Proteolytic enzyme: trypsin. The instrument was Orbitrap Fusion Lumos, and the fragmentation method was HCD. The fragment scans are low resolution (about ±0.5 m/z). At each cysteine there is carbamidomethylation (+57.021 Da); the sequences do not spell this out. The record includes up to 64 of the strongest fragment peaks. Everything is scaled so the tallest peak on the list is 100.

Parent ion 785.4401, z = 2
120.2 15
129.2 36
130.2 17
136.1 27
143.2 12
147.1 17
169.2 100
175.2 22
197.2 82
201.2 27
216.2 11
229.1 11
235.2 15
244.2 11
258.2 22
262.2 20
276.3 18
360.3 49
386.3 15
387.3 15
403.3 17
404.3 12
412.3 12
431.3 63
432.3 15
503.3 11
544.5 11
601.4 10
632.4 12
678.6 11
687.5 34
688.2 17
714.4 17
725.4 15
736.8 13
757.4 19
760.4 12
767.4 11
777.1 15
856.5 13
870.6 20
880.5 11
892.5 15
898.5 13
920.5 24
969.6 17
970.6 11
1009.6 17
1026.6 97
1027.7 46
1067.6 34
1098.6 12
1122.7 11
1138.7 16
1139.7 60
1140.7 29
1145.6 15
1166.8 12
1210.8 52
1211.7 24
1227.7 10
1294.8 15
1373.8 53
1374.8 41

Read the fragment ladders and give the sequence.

The precursor has m/z 785.4401 and charge 2+, which gives a neutral mass of 1568.866 Da.

With water plus a proton (19.018) as the starting point, the y ladder from the C-terminus reads:
y1 147.1: +128.1 = K/Q
y2 276.3: +129.2 = E
y3 404.3: +128.0 = K/Q
y4 503.3: +99.0 = V
y6 714.4: +211.1 = perhaps N + P (order unknown)
y7 870.6: +156.2 = R
y8 969.6: +99.0 = V
y9 1026.6: +57.0 = G
y10 1139.7: +113.1 = L/I
y11 1210.8: +71.1 = A
y12 1373.8: +163.0 = Y
Interval from the last y ion to the full peptide (MH+): 196.1 = perhaps P + V (order unknown)

b ladder (N-terminus first), start = proton (1.007):
b2 197.2: +196.2 = perhaps P + V (order unknown)
b3 360.3: +163.1 = Y
b4 431.3: +71.0 = A
b5 544.5: +113.2 = L/I
b6 601.4: +56.9 = G
b8 856.5: +255.1 = perhaps R + V (order unknown)
b10 1067.6: +211.1 = perhaps N + P (order unknown)
b11 1166.8: +99.2 = V
b12 1294.8: +128.0 = K/Q
MH+ - H2O - last b ion: 257.1 = perhaps A + W, or C(+57.02) + P, or E + K/Q, or R + T (order unknown)

Reading, N- to C-terminus: (196.2 Da)YALGVR(211.1 Da)V(K/Q)E(K/Q) (unresolved stretches are given as masses). Any L could be I.

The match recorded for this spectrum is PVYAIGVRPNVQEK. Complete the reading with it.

- PV: calculated 196.121, observed 196.2
- PN: calculated 211.096, observed 211.1
The peptide's calculated mass is 1568.867 Da.

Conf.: 99%
Labelled peaks: {"y1-H2O": 129.2, "immonium Y": 136.1, "y1": 147.1, "a2": 169.2, "b2": 197.2, "y2-H2O": 258.2, "y2": 276.3, "b3": 360.3, "y3-H2O": 386.3, "y3-NH3": 387.3, "a4": 403.3, "y3": 404.3, "b4": 431.3, "b4 M+1": 432.3, "y4": 503.3, "b5": 544.5, "b6": 601.4, "y12^2+": 687.5, "y6": 714.4, "b8": 856.5, "y7": 870.6, "y8": 969.6, "y8 M+1": 970.6, "y9-NH3": 1009.6, "y9": 1026.6, "y9 M+1": 1027.7, "b10": 1067.6, "y10-NH3": 1122.7, "a11": 1138.7, "y10": 1139.7, "y10 M+1": 1140.7, "b11": 1166.8, "y11": 1210.8, "y11 M+1": 1211.7, "b12": 1294.8, "y12": 1373.8, "y12 M+1": 1374.8}